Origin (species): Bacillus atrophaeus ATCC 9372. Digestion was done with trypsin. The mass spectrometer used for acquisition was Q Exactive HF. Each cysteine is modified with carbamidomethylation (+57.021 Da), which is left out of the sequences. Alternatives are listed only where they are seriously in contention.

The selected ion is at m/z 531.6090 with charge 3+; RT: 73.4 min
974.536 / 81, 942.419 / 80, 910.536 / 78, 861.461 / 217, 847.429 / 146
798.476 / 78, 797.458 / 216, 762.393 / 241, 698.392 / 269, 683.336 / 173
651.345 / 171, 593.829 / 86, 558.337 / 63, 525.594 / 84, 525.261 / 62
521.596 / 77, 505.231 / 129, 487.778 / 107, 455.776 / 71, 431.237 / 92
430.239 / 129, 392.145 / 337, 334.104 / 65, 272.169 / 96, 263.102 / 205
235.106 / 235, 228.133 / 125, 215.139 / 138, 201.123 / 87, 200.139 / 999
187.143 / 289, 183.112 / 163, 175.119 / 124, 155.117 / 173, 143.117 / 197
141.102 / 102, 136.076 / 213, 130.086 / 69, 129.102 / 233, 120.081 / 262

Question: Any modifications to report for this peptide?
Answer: Yes, oxidation on M9.

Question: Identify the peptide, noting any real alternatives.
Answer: NIDFEIVGM[+15.9949]KGTPR, probability 99%

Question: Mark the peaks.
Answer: a2 200.139 | int DFE 392.145 | y7-CH4SO 698.392 | imm(F) 120.081 | y7 762.393 | int DF-CO 235.106 | y8 861.461 | y8-CH4SO 797.458 | int DF 263.102 | y12^2 683.336 | y12-CH4SO^2 651.345 | y4 430.239 | int IDFE 505.231 | b2 228.133 | y1 175.119 | y9^2 487.778 | y2 272.169 | y8^2 431.237 | y9 974.536 | y9-CH4SO^2 455.776 | y5 558.337

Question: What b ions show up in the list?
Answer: b2.

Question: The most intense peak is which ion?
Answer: It is a2 at m/z 200.139: the first 2 residues (NI), charge 1+, minus CO.